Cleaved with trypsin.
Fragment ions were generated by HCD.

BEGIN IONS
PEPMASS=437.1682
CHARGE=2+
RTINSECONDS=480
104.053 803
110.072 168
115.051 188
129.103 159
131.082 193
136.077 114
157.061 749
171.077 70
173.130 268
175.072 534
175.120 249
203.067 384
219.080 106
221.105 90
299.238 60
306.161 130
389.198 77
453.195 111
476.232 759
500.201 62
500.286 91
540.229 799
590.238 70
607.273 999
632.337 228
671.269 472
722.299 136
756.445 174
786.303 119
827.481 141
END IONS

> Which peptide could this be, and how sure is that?
SDMSM(+15.99)MR (strong) / SDMSMM(+15.99)R (very weak)
Too few site-determining ions to place the modification firmly.

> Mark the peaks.
607.273 -> y5-64, 104.053 -> imm. M, 540.229 -> y4, 476.232 -> y4-64, 175.072 -> a2, 671.269 -> y5, 203.067 -> b2, 175.120 -> y1, 722.299 -> y6-64, 306.161 -> y2, 786.303 -> y6, 453.195 -> y3, 219.080 -> internal MS, 389.198 -> y3-64

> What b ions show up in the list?
b2.

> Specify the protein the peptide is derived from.
Cytochrome b-c1 complex subunit 1, mitochondrial (COR1, P07256), residues 450 to 456.

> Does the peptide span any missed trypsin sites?
No.